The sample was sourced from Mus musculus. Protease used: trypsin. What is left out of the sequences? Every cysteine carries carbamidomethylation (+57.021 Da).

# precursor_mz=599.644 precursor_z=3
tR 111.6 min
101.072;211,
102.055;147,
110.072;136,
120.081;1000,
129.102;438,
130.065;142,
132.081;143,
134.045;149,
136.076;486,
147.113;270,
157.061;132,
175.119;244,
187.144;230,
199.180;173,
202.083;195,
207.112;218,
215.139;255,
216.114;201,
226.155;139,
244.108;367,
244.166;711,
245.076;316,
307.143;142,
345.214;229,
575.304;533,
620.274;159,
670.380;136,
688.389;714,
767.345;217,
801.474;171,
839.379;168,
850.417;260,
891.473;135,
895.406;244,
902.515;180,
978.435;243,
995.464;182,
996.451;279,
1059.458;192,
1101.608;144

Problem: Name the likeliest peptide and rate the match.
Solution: SNFRDFQTLLTETPK [high]

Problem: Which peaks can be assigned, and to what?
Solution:
m/z 120.08: imm F
m/z 688.39: y6
m/z 244.17: y2
m/z 575.30: y5
m/z 129.10: y1-H2O
m/z 996.45: b8
m/z 147.11: y1
m/z 215.14: int. TL
m/z 895.41: b7
m/z 978.44: b8-H2O
m/z 187.14: int. TL-CO
m/z 345.21: y3
m/z 767.35: b6
m/z 101.07: imm Q
m/z 202.08: b2
m/z 902.52: y8
m/z 801.47: y7
m/z 620.27: b5
m/z 102.06: imm E
m/z 226.16: y2-H2O
m/z 670.38: y6-H2O

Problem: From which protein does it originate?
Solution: Prominin-1 (Prom1, O54990), residues 197 to 211.